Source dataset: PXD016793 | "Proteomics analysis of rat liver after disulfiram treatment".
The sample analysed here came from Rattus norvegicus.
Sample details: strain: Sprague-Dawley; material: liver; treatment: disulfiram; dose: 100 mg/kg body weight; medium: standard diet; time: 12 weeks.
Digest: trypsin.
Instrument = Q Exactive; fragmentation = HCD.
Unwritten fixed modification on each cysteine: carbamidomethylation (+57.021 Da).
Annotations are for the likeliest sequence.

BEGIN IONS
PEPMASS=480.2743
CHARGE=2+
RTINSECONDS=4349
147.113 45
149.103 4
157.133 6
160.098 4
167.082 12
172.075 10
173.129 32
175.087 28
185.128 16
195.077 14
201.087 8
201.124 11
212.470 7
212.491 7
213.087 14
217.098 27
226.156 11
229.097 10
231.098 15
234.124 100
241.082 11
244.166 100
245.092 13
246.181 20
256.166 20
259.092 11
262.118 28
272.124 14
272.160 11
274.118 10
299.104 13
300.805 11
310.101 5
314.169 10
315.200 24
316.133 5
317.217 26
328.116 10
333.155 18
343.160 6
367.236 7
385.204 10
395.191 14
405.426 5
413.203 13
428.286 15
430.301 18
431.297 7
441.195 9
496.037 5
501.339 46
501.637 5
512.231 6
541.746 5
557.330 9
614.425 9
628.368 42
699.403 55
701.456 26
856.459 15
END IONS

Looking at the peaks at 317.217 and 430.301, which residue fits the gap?
Observed 113.084, residue mass 113.084, matched to leucine or isoleucine (L/I).

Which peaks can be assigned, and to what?
147.113	y1
246.181	y2
317.217	y3
430.301	y4
501.339	y5
614.425	y6
701.456	y7
259.092	b2
241.082	b2-H2O
328.116	b3-H2O
441.195	b4-H2O
512.231	b5-H2O
231.098	a2
256.166	int. ALA
272.160	int. SLA

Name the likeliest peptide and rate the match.
EESLALAVK, almost certain
Likely co-fragmented peptide: NFAAELAPK [z=2] - y2 244.166, b2 262.118, y3 315.200, b3 333.155, y4 428.286, y5 557.330, y6 628.368, y7 699.403